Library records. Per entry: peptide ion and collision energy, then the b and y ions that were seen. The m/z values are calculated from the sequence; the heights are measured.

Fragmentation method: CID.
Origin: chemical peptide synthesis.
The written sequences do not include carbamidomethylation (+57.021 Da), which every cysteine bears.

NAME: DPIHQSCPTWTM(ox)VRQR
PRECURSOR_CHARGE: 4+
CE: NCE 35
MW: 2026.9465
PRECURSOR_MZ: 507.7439
1. 152.092: 1 (y(2)++)
2. 175.119: 1 (y(1)+)
3. 186.787: 1 (y(4)+++)
4. 213.087: 3 (b(2)+)
5. 230.143: 1 (y(3)++)
6. 232.119: 1 (b(4)++)
7. 269.482: 1 (y(6)+++)
8. 296.148: 1 (b(5)++)
9. 303.178: 1 (y(2)+)
10. 326.171: 4 (b(3)+)
11. 331.508: 2 (y(7)+++)
12. 339.664: 7 (b(6)++)
13. 353.195: 1 (y(5)++)
14. 365.191: 4 (y(8)+++)
15. 397.541: 60 (y(9)+++)
16. 403.719: 8 (y(6)++)
17. 419.679: 55 (b(7)++)
18. 459.279: 3 (y(3)+)
19. 463.230: 5 (b(4)+)
20. 468.206: 2 (b(8)++)
21. 496.758: 23 (y(7)++)
22. 518.729: 5 (b(9)++)
23. 522.582: 1 (y(12)+++)
24. 547.282: 7 (y(8)++)
25. 558.347: 1 (y(4)+)
26. 568.268: 5 (y(13)+++)
27. 591.289: 2 (b(5)+)
28. 595.809: 100 (y(9)++)
29. 605.963: 11 (y(14)+++)
30. 611.769: 5 (b(10)++)
31. 618.619: 3 (b(15)+++)
32. 638.314: 3 (y(15)+++)
33. 662.293: 1 (b(11)++)
34. 675.824: 2 (y(10)++)
35. 678.321: 8 (b(6)+)
36. 719.340: 1 (y(11)++)
37. 735.811: 1 (b(12)++)
38. 785.345: 1 (b(13)++)
39. 838.351: 13 (b(7)+)
40. 908.441: 1 (y(14)++)
41. 1036.452: 1 (b(9)+)
42. 1190.610: 1 (y(9)+)

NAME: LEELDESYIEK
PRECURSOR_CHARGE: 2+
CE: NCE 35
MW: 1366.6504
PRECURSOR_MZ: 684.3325
1. 243.134: 28 (b(2)+)
2. 276.155: 6 (y(2)+)
3. 372.177: 23 (b(3)+)
4. 384.692: 1 (y(6)++)
5. 389.239: 9 (y(3)+)
6. 442.206: 1 (y(7)++)
7. 485.261: 15 (b(4)+)
8. 498.748: 1 (y(8)++)
9. 552.303: 14 (y(4)+)
10. 563.269: 5 (y(9)++)
11. 600.288: 14 (b(5)+)
12. 627.790: 5 (y(10)++)
13. 639.335: 28 (y(5)+)
14. 729.330: 9 (b(6)+)
15. 768.377: 28 (y(6)+)
16. 816.362: 6 (b(7)+)
17. 883.404: 80 (y(7)+)
18. 979.425: 6 (b(8)+)
19. 996.488: 44 (y(8)+)
20. 1092.510: 9 (b(9)+)
21. 1125.531: 100 (y(9)+)
22. 1221.552: 7 (b(10)+)
23. 1254.574: 4 (y(10)+)

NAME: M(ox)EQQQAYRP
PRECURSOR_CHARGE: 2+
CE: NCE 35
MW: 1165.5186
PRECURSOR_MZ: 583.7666
1. 272.172: 29 (y(2)+)
2. 277.085: 8 (b(2)+)
3. 381.698: 1 (y(6)++)
4. 405.144: 5 (b(3)+)
5. 435.235: 10 (y(3)+)
6. 445.728: 1 (y(7)++)
7. 506.272: 23 (y(4)+)
8. 510.249: 1 (y(8)++)
9. 526.235: 100 (b(8)++)
10. 533.202: 8 (b(4)+)
11. 634.331: 7 (y(5)+)
12. 661.261: 7 (b(5)+)
13. 732.298: 7 (b(6)+)
14. 762.389: 12 (y(6)+)
15. 890.448: 5 (y(7)+)
16. 895.361: 19 (b(7)+)
17. 1019.490: 1 (y(8)+)
18. 1051.463: 3 (b(8)+)

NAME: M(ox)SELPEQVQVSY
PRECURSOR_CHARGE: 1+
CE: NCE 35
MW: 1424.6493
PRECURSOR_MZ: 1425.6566
1. 477.201: 2 (b(4)+)
2. 496.240: 1 (y(4)+)
3. 574.254: 2 (b(5)+)
4. 595.309: 1 (y(5)+)
5. 703.297: 2 (b(6)+)
6. 723.367: 3 (y(6)+)
7. 831.355: 9 (b(7)+)
8. 852.410: 1 (y(7)+)
9. 930.424: 40 (b(8)+)
10. 949.463: 68 (y(8)+)
11. 1058.482: 24 (b(9)+)
12. 1062.547: 17 (y(9)+)
13. 1157.551: 100 (b(10)+)
14. 1191.589: 3 (y(10)+)
15. 1244.583: 35 (b(11)+)
16. 1278.621: 1 (y(11)+)

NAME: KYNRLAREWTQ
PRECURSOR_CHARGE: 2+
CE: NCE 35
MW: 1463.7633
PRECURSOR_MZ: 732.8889
1. 248.124: 3 (y(2)+)
2. 292.166: 1 (b(2)+)
3. 338.200: 2 (b(5)++)
4. 360.177: 2 (y(5)++)
5. 406.208: 1 (b(3)+)
6. 434.203: 3 (y(3)+)
7. 451.770: 7 (b(7)++)
8. 452.238: 1 (y(7)++)
9. 516.291: 22 (b(8)++)
10. 530.288: 4 (y(8)++)
11. 562.310: 13 (b(4)+)
12. 563.246: 6 (y(4)+)
13. 587.310: 38 (y(9)++)
14. 609.331: 3 (b(9)++)
15. 659.854: 45 (b(10)++)
16. 668.841: 100 (y(10)++)
17. 675.394: 7 (b(5)+)
18. 719.347: 10 (y(5)+)
19. 746.431: 5 (b(6)+)
20. 790.384: 6 (y(6)+)
21. 902.532: 3 (b(7)+)
22. 903.468: 18 (y(7)+)
23. 1031.574: 2 (b(8)+)
24. 1059.569: 2 (y(8)+)
25. 1173.612: 2 (y(9)+)
26. 1217.654: 2 (b(9)+)
27. 1318.702: 9 (b(10)+)
28. 1336.676: 1 (y(10)+)

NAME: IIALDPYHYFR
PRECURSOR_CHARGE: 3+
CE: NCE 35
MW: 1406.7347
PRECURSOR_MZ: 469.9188
1. 175.119: 1 (y(1)+)
2. 227.175: 9 (b(2)+)
3. 243.129: 1 (y(3)++)
4. 298.213: 1 (b(3)+)
5. 311.658: 1 (y(4)++)
6. 322.187: 1 (y(2)+)
7. 393.190: 1 (y(5)++)
8. 411.297: 1 (b(4)+)
9. 441.716: 6 (y(6)++)
10. 462.253: 1 (b(8)++)
11. 485.251: 1 (y(3)+)
12. 499.230: 2 (y(7)++)
13. 526.324: 1 (b(5)+)
14. 555.772: 4 (y(8)++)
15. 591.291: 100 (y(9)++)
16. 617.319: 1 (b(10)++)
17. 622.310: 1 (y(4)+)
18. 623.376: 1 (b(6)+)
19. 647.833: 5 (y(10)++)
20. 786.440: 1 (b(7)+)
21. 882.426: 1 (y(6)+)
22. 997.453: 1 (y(7)+)